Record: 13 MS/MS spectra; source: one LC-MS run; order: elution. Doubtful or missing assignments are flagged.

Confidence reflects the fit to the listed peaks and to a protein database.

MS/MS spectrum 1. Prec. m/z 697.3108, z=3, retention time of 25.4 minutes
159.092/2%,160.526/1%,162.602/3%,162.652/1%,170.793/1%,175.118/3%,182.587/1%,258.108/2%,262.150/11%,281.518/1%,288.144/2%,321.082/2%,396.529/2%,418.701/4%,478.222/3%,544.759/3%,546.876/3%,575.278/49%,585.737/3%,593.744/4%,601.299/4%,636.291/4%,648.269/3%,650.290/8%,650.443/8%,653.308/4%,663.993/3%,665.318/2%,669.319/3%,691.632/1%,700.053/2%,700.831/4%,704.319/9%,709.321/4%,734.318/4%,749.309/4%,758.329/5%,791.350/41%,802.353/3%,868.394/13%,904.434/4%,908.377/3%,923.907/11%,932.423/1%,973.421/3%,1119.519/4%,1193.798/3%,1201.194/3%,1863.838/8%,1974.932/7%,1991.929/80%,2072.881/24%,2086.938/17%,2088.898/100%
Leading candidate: KQEFRS(+79.97)DTNLSEPSESR
Probability: 90%
Also possible: KQEFRSDT(+79.97)NLSEPSESR (5%)
These differ only in where the modification sits.
Error: -0.4 ppm
Residues whose order the peaks leave open: K1-D7, T8-N9, S14-E15
Matched peaks, taking the likeliest candidate: 175.118: y1; 262.150: y2; 288.144: y5^2; 478.222: y4; 544.759: b9-H3PO4^2; 575.278: y5; 593.744: b9^2; 601.299: b10-H3PO4^2; 650.290: b10^2; 691.632: p-NH3^3; 704.319: y6; 749.309: b12-H2O^2; 758.329: b12^2; 791.350: y7; 868.394: y15-H3PO4^2; 904.434: y8; 908.377: y15-H2O^2; 932.423: y16-H3PO4^2; 1119.519: y10; 1863.838: y16-H3PO4

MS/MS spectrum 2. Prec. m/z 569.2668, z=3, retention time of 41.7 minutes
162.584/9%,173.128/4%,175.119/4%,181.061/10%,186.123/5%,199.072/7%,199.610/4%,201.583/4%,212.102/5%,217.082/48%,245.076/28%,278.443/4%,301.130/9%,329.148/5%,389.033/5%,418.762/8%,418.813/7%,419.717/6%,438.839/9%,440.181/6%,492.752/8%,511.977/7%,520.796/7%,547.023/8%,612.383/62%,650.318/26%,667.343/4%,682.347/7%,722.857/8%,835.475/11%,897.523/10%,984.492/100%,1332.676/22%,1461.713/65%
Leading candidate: DEEGYKPC(+57.02)DPQVIR
Probability: 90%
Error: +0.5 ppm
Residues whose order the peaks leave open: D1-E2, G4-K6, P7-D9, P10-I13
Matched peaks: 175.119: y1; 217.082: a2; 245.076: b2; 492.752: y8^2; 612.383: y5; 722.857: y12-NH3^2; 984.492: y8; 1332.676: y11; 1461.713: y12

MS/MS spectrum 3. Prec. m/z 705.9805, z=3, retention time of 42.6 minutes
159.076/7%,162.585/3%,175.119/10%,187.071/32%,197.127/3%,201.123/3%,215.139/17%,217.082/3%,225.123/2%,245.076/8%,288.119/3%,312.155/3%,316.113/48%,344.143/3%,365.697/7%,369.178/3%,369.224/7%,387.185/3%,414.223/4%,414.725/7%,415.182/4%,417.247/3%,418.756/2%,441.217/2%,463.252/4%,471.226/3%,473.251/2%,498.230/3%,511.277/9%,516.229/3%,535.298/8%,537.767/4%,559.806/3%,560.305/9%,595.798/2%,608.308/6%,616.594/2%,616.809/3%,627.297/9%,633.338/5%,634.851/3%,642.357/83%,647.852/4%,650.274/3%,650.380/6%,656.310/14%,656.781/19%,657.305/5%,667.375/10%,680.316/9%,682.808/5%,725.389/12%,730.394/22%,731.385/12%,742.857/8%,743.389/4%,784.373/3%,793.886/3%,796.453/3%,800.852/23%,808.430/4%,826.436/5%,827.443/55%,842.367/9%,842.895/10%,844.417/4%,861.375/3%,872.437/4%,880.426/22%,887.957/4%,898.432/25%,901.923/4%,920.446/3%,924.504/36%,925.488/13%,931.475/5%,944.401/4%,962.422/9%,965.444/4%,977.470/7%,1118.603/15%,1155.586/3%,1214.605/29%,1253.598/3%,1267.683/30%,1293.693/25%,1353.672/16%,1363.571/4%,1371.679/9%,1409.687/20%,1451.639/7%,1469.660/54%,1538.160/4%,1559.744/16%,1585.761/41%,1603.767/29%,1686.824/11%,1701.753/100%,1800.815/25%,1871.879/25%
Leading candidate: ADEVTMSESNKTT(+79.97)PQLER
Probability: 95%
Error: +0.3 ppm
Residues whose order the peaks leave open: A1-D2, S7-E8, S9-T13, P14-Q15, L16-E17
Matched peaks: 159.076: a2; 175.119: y1; 187.071: b2; 201.123: internal-VT; 217.082: internal-SE; 245.076: internal-DE; 288.119: a3; 316.113: b3; 344.143: internal-DEV; 387.185: a4; 415.182: b4; 417.247: y3; 516.229: b5; 627.297: y10^2; 642.357: y5; 682.808: y11-H2O^2; 725.389: y6-H3PO4; 800.852: y13^2; 826.436: y7-H3PO4; 842.367: y14-H2O^2; 1253.598: y10; 1371.679: y12-H3PO4; 1451.639: y12-H2O; 1469.660: y12; 1603.767: y14-H3PO4; 1701.753: y14; 1800.815: y15

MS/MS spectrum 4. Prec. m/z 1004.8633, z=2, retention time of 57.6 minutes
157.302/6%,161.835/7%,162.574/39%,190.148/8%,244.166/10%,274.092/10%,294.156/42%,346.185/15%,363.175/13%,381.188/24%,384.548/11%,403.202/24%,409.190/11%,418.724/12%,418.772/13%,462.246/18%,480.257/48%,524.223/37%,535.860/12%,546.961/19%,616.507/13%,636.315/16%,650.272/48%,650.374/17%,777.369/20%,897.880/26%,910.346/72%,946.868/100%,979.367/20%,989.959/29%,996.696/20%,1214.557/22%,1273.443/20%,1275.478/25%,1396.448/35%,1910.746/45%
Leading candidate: VGHSVSS(+79.97)PTS(+79.97)PC(+57.02)EDMMK
Probability: 60%
Also possible: VGHSVS(+79.97)SPTS(+79.97)PC(+57.02)EDMMK (30%)
These differ only in where the modification sits.
Matched peaks, taking the likeliest candidate: 294.156: b3; 363.175: b4-H2O; 381.188: b4; 409.190: y3; 462.246: b5-H2O; 480.257: b5; 524.223: y4; 636.315: b7-H3PO4; 910.346: y7; 979.367: y8-H3PO4

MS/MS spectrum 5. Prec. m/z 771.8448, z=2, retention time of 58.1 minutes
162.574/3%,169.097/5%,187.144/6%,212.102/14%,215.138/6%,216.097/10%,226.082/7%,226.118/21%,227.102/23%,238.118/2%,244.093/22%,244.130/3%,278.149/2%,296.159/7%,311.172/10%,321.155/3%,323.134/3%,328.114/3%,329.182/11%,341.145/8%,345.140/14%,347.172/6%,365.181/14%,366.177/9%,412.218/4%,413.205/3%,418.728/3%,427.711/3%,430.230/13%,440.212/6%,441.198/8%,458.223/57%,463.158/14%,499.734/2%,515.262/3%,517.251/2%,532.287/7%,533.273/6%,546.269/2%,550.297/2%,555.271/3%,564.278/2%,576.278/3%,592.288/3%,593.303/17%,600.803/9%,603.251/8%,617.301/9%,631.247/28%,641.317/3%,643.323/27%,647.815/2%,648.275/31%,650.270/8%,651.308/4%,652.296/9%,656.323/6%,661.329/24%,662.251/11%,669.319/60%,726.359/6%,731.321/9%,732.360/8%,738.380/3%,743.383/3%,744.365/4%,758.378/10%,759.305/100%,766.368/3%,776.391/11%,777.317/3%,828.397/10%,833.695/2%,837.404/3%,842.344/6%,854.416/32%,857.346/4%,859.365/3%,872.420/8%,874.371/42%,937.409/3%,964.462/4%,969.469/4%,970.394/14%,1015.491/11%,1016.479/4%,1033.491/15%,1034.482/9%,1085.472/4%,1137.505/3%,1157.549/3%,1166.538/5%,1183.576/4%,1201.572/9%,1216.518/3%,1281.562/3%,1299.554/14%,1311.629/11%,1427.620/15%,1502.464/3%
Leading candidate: ITNEPNPPTS(+79.97)PAQP
Probability: 95%
Error: -0.8 ppm
Residues whose order the peaks leave open: I1-T2, P8-T9, P11-A12
Matched peaks: 169.097: internal-PA; 187.144: a2; 212.102: internal-PN; 215.138: b2; 216.097: internal-TN; 226.082: internal-NE-H2O; 226.118: y2-H2O; 227.102: y2-NH3; 244.093: internal-NE; 244.130: y2; 278.149: internal-PPT-H2O; 296.159: internal-PPT; 311.172: b3-H2O; 323.134: internal-NEP-H2O; 329.182: b3; 341.145: internal-NEP; 345.140: internal-TNE; 412.218: y4; 430.230: a4; 440.212: b4-H2O; 441.198: b4-NH3; 458.223: b4; 463.158: internal-PPTS(+79.97); 555.271: b5; 631.247: internal-PPTS(+79.97)PA; 651.308: b6-H2O; 652.296: b6-NH3; 662.251: y6-H2O; 669.319: b6; 738.380: a7; 759.305: y7-H2O; 766.368: b7; 776.391: y8-H3PO4; 777.317: y7; 857.346: y8-NH3; 874.371: y8; 964.462: b9; 970.394: y9-H2O; 1033.491: b10-H3PO4; 1085.472: y10; 1201.572: b12-H3PO4; 1281.562: b12-H2O; 1299.554: b12; 1427.620: b13

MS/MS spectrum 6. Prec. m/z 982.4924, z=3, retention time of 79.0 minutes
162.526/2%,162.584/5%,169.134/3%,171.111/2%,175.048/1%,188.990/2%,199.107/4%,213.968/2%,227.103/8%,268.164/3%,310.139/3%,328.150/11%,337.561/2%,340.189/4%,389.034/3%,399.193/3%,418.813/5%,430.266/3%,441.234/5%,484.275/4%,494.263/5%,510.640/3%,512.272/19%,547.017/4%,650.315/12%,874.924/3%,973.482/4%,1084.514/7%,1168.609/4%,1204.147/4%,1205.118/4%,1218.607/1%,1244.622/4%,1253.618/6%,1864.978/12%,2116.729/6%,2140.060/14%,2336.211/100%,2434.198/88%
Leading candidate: TPELAPVAPSATDSKPVSEFRPAS(+79.97)PVSK
Probability: 40%
Also possible: TPELAPVAPSATDSKPVS(+79.97)EFRPASPVSK (5%); TPELAPVAPSATDS(+79.97)KPVSEFRPASPVSK (5%)
These differ only in where the modification sits.
Matched peaks, taking the likeliest candidate: 171.111: a2; 199.107: b2; 227.103: internal-PE; 268.164: internal-APV; 310.139: b3-H2O; 328.150: b3; 340.189: internal-PEL; 430.266: y4; 441.234: b4; 484.275: a5; 494.263: b5-H2O; 512.272: b5; 1168.609: y23-H3PO4^2; 2336.211: y23-H3PO4; 2434.198: y23

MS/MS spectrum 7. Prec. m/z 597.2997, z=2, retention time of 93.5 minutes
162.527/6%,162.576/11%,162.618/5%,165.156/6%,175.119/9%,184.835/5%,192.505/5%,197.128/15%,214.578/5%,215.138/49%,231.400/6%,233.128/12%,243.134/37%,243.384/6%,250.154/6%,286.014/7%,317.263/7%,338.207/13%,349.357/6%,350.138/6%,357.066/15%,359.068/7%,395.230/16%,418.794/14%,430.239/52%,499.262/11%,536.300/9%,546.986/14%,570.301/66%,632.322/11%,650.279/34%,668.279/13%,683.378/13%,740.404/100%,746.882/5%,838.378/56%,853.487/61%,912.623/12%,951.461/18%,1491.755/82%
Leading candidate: ELLGLAS(+79.97)PSAR
Probability: 99%
Error: -0.4 ppm
Residues whose order the peaks leave open: E1-L2, G4-L5, A6-S7, P8-A10
Matched peaks: 175.119: y1; 215.138: a2; 243.134: b2; 338.207: b3-H2O; 395.230: b4-H2O; 430.239: y4; 499.262: y5-H3PO4; 570.301: y6-H3PO4; 668.279: y6; 683.378: y7-H3PO4; 740.404: y8-H3PO4; 838.378: y8; 853.487: y9-H3PO4; 951.461: y9

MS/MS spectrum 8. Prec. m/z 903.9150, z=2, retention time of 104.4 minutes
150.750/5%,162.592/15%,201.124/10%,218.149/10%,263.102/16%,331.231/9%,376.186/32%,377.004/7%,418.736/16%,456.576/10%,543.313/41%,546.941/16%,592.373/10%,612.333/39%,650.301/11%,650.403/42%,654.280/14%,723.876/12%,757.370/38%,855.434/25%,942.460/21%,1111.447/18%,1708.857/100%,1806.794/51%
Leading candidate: FDIYDIDSKS(+79.97)PDLAK
Probability: 90%
Also possible: FDIYDIDS(+79.97)KSPDLAK (5%)
These differ only in where the modification sits.
Error: +1.7 ppm
Residues whose order the peaks leave open: F1-D2, Y4-D5, I6-S10, P11-D12, A14-K15
Matched peaks, taking the likeliest candidate: 201.124: y2-NH3; 218.149: y2; 263.102: b2; 331.231: y3; 376.186: b3; 543.313: y5; 612.333: y6-H3PO4; 654.280: b5; 723.876: y13-H3PO4^2

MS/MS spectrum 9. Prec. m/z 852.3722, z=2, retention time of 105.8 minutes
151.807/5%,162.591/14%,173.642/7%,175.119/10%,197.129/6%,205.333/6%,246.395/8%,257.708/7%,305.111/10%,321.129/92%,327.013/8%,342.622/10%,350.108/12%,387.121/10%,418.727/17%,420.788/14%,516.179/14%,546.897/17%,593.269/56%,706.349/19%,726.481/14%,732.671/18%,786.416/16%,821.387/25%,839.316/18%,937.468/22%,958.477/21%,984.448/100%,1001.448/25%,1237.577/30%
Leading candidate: GMYDGPVYDIPAT(+79.97)PK
Probability: 90%
Error: -0.9 ppm
Residues whose order the peaks leave open: G1-D4, G5-V7, P11-K15
Matched peaks: 350.108: internal-PAT(+79.97); 593.269: y5; 706.349: y6; 821.387: y7; 984.448: y8; 1237.577: y11

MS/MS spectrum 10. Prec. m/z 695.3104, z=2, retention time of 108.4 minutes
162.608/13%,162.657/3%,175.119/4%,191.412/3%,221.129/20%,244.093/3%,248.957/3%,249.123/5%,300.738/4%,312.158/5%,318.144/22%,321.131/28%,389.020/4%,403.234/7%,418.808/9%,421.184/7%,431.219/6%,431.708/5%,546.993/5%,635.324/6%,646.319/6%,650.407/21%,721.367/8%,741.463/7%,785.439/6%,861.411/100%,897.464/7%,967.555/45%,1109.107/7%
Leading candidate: TFS(+79.97)LPETLC(+57.02)NK
Probability: 95%
Error: +1.1 ppm
Residues whose order the peaks leave open: T1-F2, S3-L4, P5-E6, T7-L8, C9-K11
Matched peaks: 221.129: a2; 249.123: b2; 318.144: b3-H3PO4; 421.184: y3; 635.324: y5; 646.319: p-H3PO4^2; 861.411: y7

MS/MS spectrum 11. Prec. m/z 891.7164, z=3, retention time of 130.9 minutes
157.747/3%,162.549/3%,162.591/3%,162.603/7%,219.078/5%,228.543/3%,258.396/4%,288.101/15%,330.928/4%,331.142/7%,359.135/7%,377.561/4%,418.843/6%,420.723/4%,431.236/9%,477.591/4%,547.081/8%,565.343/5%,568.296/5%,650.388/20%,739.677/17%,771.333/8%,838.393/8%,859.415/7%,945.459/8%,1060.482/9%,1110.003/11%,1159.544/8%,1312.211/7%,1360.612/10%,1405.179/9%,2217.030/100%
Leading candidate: SMS(+79.97)APSDLEMIANSDVEFTHGAQR
Probability: 80%
Also possible: S(+79.97)MSAPSDLEMIANSDVEFTHGAQR (5%)
These differ only in where the modification sits.
Matched peaks, taking the likeliest candidate: 219.078: b2; 288.101: b3-H3PO4; 359.135: b4-H3PO4; 431.236: y4; 568.296: y5; 771.333: b8-H3PO4; 838.393: y15^2; 945.459: y8; 1060.482: y19^2; 1159.544: y10; 1360.612: y12; 2217.030: y20

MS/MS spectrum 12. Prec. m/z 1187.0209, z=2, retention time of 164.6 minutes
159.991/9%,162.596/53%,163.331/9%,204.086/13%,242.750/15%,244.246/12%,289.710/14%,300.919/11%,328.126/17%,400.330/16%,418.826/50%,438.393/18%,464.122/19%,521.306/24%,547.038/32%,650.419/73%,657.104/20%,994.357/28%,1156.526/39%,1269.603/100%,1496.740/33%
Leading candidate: AFSQS(+79.97)FENLLDDANYGFVQK
Probability: 35%
Also possible: AFS(+79.97)QSFENLLDDANYGFVQK (25%)
These differ only in where the modification sits.
Matched peaks, taking the likeliest candidate: 521.306: y4; 1156.526: y10; 1269.603: y11; 1496.740: y13

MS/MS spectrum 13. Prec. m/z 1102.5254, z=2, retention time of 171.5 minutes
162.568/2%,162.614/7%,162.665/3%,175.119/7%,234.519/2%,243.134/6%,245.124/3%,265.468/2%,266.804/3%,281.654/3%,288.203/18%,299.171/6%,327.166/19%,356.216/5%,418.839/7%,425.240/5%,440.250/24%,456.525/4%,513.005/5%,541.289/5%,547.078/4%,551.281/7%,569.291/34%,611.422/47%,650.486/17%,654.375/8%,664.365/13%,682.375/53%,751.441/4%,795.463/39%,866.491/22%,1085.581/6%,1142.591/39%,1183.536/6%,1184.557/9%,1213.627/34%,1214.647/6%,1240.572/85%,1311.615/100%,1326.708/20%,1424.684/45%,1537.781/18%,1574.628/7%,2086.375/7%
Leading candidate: S(+79.97)GSILELIAGGSTC(+57.02)S(+79.97)PLLLR
Probability: 60%
Also possible: SGS(+79.97)ILELIAGGSTC(+57.02)S(+79.97)PLLLR (25%); S(+79.97)GSILELIAGGST(+79.97)C(+57.02)SPLLLR (5%)
These differ only in where the modification sits.
Matched peaks, taking the likeliest candidate: 175.119: y1; 243.134: internal-LE; 288.203: y2; 299.171: internal-IAGG; 327.166: b4-H3PO4; 356.216: internal-ILE; 440.250: b5-H3PO4; 569.291: b6-H3PO4; 611.422: y5; 682.375: b7-H3PO4; 795.463: b8-H3PO4; 866.491: b9-H3PO4; 1085.581: y10-H3PO4; 1142.591: y11-H3PO4; 1183.536: y10; 1213.627: y12-H3PO4; 1240.572: y11; 1311.615: y12; 1326.708: y13-H3PO4; 1424.684: y13; 1537.781: y14

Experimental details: Source organism: Carassius carassius. The study asks how protein phosphorylation in the brain and liver of the anoxia-tolerant crucian carp changes during anoxia and reoxygenation. Fish were kept 5 days in normoxia, 5 days in anoxia, or 5 days in anoxia followed by 1 day of reoxygenation, and phosphopeptides were quantified label-free. This deposit holds only brain runs. The sample: material: brain; extract: phosphopeptides (TiO2 enrichment). enzyme=trypsin. Recorded on Q Exactive.